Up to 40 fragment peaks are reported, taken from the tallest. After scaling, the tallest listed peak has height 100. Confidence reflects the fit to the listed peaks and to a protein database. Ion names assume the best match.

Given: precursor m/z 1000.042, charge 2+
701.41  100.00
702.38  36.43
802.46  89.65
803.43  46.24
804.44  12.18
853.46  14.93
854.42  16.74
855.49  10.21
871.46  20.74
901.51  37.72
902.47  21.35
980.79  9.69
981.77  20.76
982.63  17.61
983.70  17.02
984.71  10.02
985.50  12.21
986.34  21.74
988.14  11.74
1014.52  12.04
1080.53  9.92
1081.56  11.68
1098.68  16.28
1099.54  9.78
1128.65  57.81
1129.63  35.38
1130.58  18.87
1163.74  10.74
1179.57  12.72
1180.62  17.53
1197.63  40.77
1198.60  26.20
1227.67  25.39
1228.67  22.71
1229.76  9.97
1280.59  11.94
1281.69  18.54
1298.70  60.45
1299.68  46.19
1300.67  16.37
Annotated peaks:
mz,ion
701.41,y6
802.46,y7
901.51,y8
1014.52,y9
1128.65,y10
1227.67,y11
1298.70,y12
871.46,b9
985.50,b10
1098.68,b11
1197.63,b12
853.46,b9-H2O
854.42,b9-NH3
1080.53,b11-H2O
1081.56,b11-NH3
1179.57,b12-H2O
1180.62,b12-NH3
1281.69,b13-NH3 or y12-NH3
702.38,y6 isotope
803.43,y7 isotope
855.49,b9-NH3 isotope
902.47,y8 isotope
1099.54,b11 isotope
1129.63,y10 isotope
1198.60,b12 isotope
1228.67,y11 isotope
1299.68,y12 isotope
Candidate: LGSNDTLAVNIVTPENITK
Conf.: highly likely
Lower-ranked matches: -
PTMs: none
Matched intensity: 81%
Neutral mass: 1998.069 Da
Stretches of unproven order: L1-L7, P14-K19

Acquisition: Species in the dataset: Streptococcus agalactiae FSL S3-026 and Streptococcus dysgalactiae subsp. equisimilis SK1249. The protease here was trypsin. Fragment m/z values are accurate only to about 0.5.